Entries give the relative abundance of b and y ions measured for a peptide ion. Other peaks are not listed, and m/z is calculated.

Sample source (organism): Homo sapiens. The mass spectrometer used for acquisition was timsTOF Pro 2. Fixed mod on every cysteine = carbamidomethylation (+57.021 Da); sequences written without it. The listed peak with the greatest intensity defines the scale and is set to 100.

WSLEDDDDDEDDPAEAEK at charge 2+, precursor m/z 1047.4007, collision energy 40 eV
276.1554 89 y2
347.1925 29 y3
476.2351 52 y4
516.2453 55 b4
547.2722 93 y5
644.3250 56 y6
759.3519 60 y7
976.3530 100 b8
1003.4214 95 y9
1091.3800 28 b9
1233.4753 70 y11

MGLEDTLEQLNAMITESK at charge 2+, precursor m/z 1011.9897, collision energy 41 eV
234.1448 81 y2
363.1874 19 y3
431.1959 54 b4
464.2351 100 y4
546.2228 28 b5
577.3192 66 y5
647.2705 47 b6
708.3597 28 y6
760.3546 63 b7
779.3968 45 y7
889.3972 40 b8
893.4397 69 y8
1006.5237 17 y9
1017.4557 57 b9
1130.5398 35 b10
1134.5823 24 y10
1244.5828 53 b11
1263.6249 47 y11
1315.6199 26 b12
1376.7090 7 y12
1446.6603 8 b13
1559.7444 20 b14
1592.7836 42 y14

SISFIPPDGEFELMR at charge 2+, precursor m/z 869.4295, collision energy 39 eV
201.1234 12 b2
288.1554 28 b3
435.2238 23 b4
548.3079 17 b5
881.4186 23 y7
996.4455 7 y8
1093.4983 20 y9
1190.5510 100 y10
1190.5729 42 b11
1303.6351 8 y11
1319.6154 11 b12
1537.7356 22 y13

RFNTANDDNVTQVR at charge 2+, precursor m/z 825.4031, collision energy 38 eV
418.2197 92 b3
716.4050 85 y6
819.3744 69 b7
934.4013 54 b8
1048.4442 100 b9
1147.5127 55 b10
1248.5603 35 b11
1475.6874 71 b13